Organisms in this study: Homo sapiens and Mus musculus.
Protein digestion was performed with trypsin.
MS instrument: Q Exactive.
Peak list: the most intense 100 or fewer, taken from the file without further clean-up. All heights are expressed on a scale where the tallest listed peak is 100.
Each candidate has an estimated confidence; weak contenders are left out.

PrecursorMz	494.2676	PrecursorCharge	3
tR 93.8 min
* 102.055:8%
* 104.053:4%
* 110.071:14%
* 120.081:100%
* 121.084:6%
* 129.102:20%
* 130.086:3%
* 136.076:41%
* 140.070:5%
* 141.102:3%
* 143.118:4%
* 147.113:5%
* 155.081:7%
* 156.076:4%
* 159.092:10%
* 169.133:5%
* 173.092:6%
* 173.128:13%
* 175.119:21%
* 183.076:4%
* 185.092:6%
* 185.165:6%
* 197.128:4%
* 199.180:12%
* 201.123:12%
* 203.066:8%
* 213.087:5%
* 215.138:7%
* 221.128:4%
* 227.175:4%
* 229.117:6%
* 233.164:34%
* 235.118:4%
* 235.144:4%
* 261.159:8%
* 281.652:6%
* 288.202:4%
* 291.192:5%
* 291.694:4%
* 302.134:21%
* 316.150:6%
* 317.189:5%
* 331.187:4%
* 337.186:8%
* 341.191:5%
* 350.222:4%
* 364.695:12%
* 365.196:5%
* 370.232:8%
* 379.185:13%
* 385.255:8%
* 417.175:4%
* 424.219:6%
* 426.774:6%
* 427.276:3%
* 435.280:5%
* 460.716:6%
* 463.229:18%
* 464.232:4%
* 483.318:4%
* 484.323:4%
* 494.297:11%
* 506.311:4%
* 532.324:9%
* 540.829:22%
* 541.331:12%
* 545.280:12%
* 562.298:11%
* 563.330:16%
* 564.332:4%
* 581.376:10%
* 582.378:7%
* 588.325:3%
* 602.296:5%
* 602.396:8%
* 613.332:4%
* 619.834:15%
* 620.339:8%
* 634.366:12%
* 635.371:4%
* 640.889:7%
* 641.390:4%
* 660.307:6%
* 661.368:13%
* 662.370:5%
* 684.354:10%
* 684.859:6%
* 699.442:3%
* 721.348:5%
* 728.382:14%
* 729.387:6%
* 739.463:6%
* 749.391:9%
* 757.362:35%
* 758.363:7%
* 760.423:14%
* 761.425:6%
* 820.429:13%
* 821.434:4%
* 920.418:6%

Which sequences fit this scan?
NKVDTYVEFPLR, probable

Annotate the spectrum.
175.12 is y1, 288.20 is y2, 385.26 is y3, 532.32 is y4, 661.37 is y5, 331.19 is y5^2+, 721.35 is b6, 316.15 is int VDT, 102.06 is immonium E, 120.08 is immonium F, 136.08 is immonium Y, 121.08 is immonium F isotope, 662.37 is y5 isotope

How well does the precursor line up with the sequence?
The calculated m/z equals 494.2647; accordingly, the error equals +5.9 ppm.